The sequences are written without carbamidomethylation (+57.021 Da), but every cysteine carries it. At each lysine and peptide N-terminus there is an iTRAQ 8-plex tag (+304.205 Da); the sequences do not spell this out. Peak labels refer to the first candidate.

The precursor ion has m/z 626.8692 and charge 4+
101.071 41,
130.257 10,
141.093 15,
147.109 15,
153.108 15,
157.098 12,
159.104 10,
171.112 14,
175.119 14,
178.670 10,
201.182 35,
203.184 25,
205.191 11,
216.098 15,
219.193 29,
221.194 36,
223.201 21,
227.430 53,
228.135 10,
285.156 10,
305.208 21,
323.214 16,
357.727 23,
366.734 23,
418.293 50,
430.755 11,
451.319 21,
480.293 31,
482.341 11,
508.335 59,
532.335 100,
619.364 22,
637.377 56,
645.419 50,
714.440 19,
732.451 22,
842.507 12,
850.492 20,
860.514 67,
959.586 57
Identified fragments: 451.319 (y1), 508.335 (y2), 637.377 (y3), 850.492 (y5), 418.293 (b1), 532.335 (b2), 645.419 (b3), 732.451 (b4), 860.514 (b5), 959.586 (b6), 619.364 (y3-H2O), 714.440 (b4-H2O), 842.507 (b5-H2O), 157.098 (int. VG), 171.112 (int. AV), 216.098 (int. SQ), 285.156 (int. VGQ), 101.071 (imm(Q)), 305.208 (tag ion)
Candidates, best first: {"INISQVIAVVGQQNVEGK": "confident, 99%"}
Mods: only the fixed ones
Molecular formula: C96[13C]14H190N30[15N]2O33
Matched intensity: 61%
Precursor neutral mass: 2503.448 Da

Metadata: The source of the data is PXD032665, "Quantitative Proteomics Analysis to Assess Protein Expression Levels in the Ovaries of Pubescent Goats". Taxonomy: Capra hircus. Proteolysis was carried out with trypsin. Acquired on Q Exactive HF.